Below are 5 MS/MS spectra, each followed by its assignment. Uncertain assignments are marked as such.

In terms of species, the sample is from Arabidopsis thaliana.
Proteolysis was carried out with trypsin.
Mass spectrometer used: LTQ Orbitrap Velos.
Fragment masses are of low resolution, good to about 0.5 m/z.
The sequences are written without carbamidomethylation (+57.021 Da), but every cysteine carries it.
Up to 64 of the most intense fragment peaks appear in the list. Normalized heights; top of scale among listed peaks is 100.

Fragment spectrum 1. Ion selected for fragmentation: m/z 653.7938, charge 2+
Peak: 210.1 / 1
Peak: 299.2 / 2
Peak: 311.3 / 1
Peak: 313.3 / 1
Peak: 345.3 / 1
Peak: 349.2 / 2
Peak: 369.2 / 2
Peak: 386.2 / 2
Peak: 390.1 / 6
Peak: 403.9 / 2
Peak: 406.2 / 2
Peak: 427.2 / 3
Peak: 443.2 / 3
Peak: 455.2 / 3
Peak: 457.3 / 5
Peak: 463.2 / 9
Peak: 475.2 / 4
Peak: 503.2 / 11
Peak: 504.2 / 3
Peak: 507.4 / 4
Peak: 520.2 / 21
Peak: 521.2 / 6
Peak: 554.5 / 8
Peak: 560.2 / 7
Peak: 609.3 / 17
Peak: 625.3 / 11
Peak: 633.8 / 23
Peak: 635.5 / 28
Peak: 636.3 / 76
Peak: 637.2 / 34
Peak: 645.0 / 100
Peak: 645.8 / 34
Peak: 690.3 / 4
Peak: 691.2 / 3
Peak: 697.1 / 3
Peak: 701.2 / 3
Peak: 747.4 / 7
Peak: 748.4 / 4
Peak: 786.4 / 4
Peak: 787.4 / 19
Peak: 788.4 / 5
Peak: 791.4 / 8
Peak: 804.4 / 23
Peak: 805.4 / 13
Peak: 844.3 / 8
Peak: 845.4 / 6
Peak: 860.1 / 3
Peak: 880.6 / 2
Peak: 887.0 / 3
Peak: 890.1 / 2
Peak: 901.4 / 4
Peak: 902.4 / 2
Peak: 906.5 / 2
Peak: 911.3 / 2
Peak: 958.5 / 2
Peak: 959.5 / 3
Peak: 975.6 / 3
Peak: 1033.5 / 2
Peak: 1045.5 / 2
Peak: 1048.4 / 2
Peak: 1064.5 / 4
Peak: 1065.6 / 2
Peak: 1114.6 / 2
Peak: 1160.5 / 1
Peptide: [+27.9949]-GSCGIGGGIGGGSSR [75%]; alternatively GS[+27.9949]CGIGGGIGGGSSR [15%]
Peaks accounted for (first sequence): 406.2: y4 | 463.2: y5 | 520.2: y6 | 690.3: y8 | 747.4: y9 | 804.4: y10 | 390.1: b4 | 503.2: b5 | 560.2: b6 | 787.4: b9 | 844.3: b10 | 901.4: b11 | 1045.5: b13 | 786.4: y10-H2O | 1114.6: b14-H2O | 475.2: a5 | 645.0: prec-H2O(2+) | 504.2: b5 iso1 | 521.2: y6 iso1 | 748.4: y9 iso1 | 788.4: b9 iso1 | 805.4: y10 iso1 | 902.4: b11 iso1

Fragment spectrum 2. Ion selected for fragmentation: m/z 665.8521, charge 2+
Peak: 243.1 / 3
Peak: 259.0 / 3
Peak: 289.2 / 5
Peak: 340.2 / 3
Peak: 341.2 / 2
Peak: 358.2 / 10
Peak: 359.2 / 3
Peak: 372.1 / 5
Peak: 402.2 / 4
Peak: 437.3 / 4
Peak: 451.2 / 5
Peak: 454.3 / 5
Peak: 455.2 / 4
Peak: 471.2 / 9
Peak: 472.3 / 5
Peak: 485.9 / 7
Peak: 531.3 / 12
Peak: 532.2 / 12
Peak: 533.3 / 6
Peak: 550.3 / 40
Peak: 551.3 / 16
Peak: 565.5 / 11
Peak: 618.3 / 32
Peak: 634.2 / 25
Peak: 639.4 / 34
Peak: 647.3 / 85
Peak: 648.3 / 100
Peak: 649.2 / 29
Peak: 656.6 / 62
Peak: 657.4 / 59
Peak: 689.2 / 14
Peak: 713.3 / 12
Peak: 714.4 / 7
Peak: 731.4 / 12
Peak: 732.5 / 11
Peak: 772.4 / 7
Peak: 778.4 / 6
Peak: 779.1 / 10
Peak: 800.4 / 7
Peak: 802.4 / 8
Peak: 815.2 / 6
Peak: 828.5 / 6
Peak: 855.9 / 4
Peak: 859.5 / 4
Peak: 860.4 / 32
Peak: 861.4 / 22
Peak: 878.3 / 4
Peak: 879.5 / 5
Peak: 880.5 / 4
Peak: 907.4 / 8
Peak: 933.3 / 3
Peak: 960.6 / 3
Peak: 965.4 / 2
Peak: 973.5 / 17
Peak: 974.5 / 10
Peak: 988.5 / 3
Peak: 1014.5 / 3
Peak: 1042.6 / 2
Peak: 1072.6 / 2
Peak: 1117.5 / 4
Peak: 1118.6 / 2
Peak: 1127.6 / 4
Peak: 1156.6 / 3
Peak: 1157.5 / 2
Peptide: [+27.9949]-NSKIEISELNR [50%]; alternatively NS[+27.9949]KIEISELNR [35%]
Peaks accounted for (first sequence): 289.2: y2 | 402.2: y3 | 531.3: y4 | 618.3: y5 | 731.4: y6 | 860.4: y7 | 973.5: y8 | 358.2: b3 | 471.2: b4 | 713.3: b6 | 800.4: b7 | 1042.6: b9 | 1156.6: b10 | 340.2: b3-H2O | 454.3: b4-NH3 | 772.4: a7 | 1014.5: a9 | 656.6: prec-H2O(2+) | 359.2: b3 iso1 | 861.4: y7 iso1 | 974.5: y8 iso1 | 1157.5: b10 iso1

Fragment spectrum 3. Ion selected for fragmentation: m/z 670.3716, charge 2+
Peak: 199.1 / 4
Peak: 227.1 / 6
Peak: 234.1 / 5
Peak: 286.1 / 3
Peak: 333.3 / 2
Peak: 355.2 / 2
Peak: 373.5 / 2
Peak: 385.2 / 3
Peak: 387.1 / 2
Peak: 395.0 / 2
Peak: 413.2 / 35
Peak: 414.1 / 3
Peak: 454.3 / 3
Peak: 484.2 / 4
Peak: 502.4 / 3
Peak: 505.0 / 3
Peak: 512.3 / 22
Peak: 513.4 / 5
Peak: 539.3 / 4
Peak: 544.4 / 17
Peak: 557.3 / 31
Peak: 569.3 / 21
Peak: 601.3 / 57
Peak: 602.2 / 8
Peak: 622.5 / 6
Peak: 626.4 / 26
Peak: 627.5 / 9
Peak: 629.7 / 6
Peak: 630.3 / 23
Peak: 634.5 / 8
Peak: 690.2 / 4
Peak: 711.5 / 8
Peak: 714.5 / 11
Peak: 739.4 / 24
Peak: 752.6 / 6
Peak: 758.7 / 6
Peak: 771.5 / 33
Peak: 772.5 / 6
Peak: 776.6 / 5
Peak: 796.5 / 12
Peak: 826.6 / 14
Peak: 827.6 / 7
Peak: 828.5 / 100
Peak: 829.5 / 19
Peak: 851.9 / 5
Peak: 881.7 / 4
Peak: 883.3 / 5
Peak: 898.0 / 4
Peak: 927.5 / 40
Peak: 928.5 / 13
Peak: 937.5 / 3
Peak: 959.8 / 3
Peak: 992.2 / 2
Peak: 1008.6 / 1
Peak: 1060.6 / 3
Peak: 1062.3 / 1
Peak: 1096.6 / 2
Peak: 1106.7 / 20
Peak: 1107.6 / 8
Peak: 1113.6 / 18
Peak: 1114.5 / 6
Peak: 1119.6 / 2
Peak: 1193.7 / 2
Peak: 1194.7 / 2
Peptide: [+26.0157]-SLWVGGIGPNVSK [90%]
Modifications: an acetaldehyde adduct on the N-terminus | Mass error: -0.7 ppm | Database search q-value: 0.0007
Peaks accounted for: 234.1: y2 | 333.3: y3 | 544.4: y5 | 601.3: y6 | 714.5: y7 | 771.5: y8 | 828.5: y9 | 927.5: y10 | 1113.6: y11 | 557.3: y11(2+) | 227.1: b2 | 413.2: b3 | 512.3: b4 | 569.3: b5 | 626.4: b6 | 739.4: b7 | 796.5: b8 | 1106.7: b11 | 1193.7: b12 | 1096.6: y11-NH3 | 199.1: a2 | 385.2: a3 | 484.2: a4 | 711.5: a7 | 414.1: b3 iso1 | 513.4: b4 iso1 | 602.2: y6 iso1 | 627.5: b6 iso1 | 772.5: y8 iso1 | 829.5: y9 iso1 | 928.5: y10 iso1 | 1107.6: b11 iso1 | 1114.5: y11 iso1 | 1194.7: b12 iso1

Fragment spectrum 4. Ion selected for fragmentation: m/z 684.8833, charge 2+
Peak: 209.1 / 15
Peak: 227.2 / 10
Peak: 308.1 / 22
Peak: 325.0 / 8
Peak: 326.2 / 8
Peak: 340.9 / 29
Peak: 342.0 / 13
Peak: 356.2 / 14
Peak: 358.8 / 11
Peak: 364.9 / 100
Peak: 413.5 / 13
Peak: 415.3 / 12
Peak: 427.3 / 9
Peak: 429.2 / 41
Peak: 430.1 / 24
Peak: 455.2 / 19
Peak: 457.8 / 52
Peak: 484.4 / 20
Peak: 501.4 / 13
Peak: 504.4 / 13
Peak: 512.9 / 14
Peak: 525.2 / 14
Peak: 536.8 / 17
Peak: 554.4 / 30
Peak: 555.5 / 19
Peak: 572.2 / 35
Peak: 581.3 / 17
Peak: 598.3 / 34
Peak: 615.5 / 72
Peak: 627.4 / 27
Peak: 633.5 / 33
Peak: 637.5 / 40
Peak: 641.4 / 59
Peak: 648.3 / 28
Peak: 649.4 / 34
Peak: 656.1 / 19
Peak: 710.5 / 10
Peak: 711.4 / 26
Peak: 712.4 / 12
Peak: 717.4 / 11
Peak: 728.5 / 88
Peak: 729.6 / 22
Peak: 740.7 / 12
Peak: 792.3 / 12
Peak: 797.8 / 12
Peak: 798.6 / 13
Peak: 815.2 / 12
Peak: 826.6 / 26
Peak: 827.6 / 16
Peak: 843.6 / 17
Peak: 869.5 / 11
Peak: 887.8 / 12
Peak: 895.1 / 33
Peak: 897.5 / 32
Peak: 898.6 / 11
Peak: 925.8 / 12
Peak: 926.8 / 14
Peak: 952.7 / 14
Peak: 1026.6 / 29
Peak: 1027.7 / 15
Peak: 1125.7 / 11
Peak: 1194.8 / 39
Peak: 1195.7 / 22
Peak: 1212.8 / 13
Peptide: [+26.0157]-LSVEADINGLRR [90%]
Modifications: an acetaldehyde adduct on the N-terminus | Mass error: -0.0 ppm | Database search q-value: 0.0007
Peaks accounted for: 501.4: y4 | 615.5: y5 | 728.5: y6 | 364.9: y6(2+) | 843.6: y7 | 457.8: y8(2+) | 572.2: y10(2+) | 227.2: b2 | 326.2: b3 | 455.2: b4 | 641.4: b6 | 1194.8: b11 | 484.4: y4-NH3 | 826.6: y7-NH3 | 1026.6: y9-NH3 | 1125.7: y10-NH3 | 1212.8: y11-NH3 | 209.1: b2-H2O | 427.3: a4 or y3-NH3 | 729.6: y6 iso1 | 827.6: y7-NH3 iso1 | 1027.7: y9-NH3 iso1 | 1195.7: b11 iso1

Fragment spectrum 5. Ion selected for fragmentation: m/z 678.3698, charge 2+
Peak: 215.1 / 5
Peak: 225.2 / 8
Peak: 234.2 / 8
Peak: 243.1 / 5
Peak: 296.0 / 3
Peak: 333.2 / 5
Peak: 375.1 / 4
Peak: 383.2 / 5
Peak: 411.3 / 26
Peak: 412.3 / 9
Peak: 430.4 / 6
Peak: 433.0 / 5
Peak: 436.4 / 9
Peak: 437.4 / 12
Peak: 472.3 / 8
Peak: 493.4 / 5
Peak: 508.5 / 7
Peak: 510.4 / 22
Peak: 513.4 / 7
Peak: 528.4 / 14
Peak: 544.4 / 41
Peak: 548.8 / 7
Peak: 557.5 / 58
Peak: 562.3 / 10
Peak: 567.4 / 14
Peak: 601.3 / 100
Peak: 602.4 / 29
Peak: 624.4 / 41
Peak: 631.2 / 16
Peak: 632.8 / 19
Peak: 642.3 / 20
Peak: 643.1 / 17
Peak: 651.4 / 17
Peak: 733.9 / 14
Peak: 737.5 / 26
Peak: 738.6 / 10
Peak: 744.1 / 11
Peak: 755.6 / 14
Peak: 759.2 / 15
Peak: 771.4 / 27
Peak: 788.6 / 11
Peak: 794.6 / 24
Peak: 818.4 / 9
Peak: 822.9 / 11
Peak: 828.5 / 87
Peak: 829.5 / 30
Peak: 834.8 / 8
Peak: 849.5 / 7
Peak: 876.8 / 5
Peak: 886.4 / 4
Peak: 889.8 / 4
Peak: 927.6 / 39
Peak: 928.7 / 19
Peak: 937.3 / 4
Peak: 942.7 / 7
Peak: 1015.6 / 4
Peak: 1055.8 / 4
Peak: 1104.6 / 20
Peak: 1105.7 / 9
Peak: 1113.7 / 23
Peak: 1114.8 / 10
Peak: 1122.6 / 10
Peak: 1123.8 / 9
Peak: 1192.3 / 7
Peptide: [+42.0106]-SLWVGGIGPNVSK [45%]; alternatively anything else [55%]
Peaks accounted for: 234.2: y2 | 333.2: y3 | 544.4: y5 | 601.3: y6 | 771.4: y8 | 828.5: y9 | 927.6: y10 | 1113.7: y11 | 557.5: y11(2+) | 243.1: b2 | 528.4: b4 | 642.3: b6 | 1122.6: b11 | 430.4: y4-NH3 | 225.2: b2-H2O | 411.3: b3-H2O | 510.4: b4-H2O | 567.4: b5-H2O | 624.4: b6-H2O | 737.5: b7-H2O | 794.6: b8-H2O | 1104.6: b11-H2O | 215.1: a2 | 412.3: b3-H2O iso1 | 602.4: y6 iso1 | 738.6: b7-H2O iso1 | 829.5: y9 iso1 | 928.7: y10 iso1 | 1105.7: b11-H2O iso1 | 1114.8: y11 iso1